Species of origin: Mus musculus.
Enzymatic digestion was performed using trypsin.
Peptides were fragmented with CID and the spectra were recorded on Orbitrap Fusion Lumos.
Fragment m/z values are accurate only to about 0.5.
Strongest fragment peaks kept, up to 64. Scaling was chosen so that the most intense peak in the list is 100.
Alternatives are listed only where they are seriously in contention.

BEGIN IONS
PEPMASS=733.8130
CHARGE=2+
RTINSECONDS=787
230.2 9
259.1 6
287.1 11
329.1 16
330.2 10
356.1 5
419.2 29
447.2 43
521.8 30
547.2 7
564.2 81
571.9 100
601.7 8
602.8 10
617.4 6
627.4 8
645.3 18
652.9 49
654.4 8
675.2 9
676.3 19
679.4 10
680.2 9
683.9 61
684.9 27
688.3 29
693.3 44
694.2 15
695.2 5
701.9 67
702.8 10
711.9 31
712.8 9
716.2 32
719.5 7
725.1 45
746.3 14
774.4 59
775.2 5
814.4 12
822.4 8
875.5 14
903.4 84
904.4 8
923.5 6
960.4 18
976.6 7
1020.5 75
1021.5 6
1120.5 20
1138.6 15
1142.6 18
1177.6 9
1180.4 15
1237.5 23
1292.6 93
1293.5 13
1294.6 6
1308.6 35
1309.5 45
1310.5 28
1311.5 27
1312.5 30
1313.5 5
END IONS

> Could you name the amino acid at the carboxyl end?
Arginine, symbol R.

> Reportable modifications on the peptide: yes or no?
Yes, it has a TMT 6/10/11-plex tag on the N-terminus, carbamidomethylation on C2 and carbamidomethylation on C8.

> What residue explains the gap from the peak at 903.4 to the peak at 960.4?
The observed gap, 57.0, agrees with the residue mass of glycine (G), 57.0.

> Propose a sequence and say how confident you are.
(+229.16)-GC(+57.02)PTEEGC(+57.02)GDR (high)

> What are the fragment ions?
b10 1292.6 | b6 903.4 | y5 564.2 | y9 1020.5 | b5 774.4 | parent-H2O^2 725.1 | y6 693.3 | b2 447.2 | a2 419.2 | b8 1120.5 | y6-NH3 676.3 | b4 645.3 | b7 960.4 | y3-H2O 329.1 | y10 1180.4 | y6+i 694.2 | a5 746.3 | a6 875.5 | b10+i 1293.5 | b1 287.1 | y6-H2O 675.2 | b9 1177.6 | b4-H2O 627.4 | y7 822.4 | b6+i 904.4 | y5-NH3 547.2 | a1 259.1 | y8 923.5 | a4 617.4 | y9+i 1021.5 | b5+i 775.2

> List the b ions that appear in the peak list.
b1, b2, b4, b5, b6, b7, b8, b9 and b10.

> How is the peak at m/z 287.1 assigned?
Peak at m/z 287.1, assigned b1: the first residue (G), charge 1+.

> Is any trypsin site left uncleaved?
None were missed.